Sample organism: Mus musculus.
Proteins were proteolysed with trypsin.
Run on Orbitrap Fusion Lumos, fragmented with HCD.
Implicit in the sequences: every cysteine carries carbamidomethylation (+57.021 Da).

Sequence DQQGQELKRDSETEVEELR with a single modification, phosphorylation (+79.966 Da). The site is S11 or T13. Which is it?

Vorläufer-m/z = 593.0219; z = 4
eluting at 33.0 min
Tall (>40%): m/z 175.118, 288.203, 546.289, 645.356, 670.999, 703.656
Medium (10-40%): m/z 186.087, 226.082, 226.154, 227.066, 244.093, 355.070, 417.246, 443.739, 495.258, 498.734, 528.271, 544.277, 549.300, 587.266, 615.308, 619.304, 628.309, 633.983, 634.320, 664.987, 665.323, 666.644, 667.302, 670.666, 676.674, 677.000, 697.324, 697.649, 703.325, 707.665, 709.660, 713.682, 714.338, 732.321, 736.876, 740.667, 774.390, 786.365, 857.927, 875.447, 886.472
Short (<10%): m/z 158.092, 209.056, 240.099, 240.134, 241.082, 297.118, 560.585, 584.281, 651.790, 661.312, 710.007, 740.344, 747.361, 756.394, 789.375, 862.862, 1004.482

On the basis of y_7 at 875.447 and y_8 at 1004.482, the site that fits is S11, not T13. S11 carries the modification: DQQGQELKRDS[Phospho]ETEVEELR.

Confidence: 99%
Peak identities: 175.118 y_1 +R, 288.203 y_2 +L, 417.246 y_3 +E, 546.289 y_4 +E, 645.356 y_5 +V, 875.447 y_7 +TE, 1004.482 y_8 +E, 666.644 y_16³⁺, 244.093 b_2 +DQ, 862.862 b_14²⁺, 732.321 b_18³⁺, 158.092 y_1-NH3, 756.394 y_6-H2O, 736.876 y_12-H3PO4²⁺, 857.927 y_14-H3PO4²⁺, 226.082 b_2-H2O, 227.066 b_2-NH3, 186.087 internal QG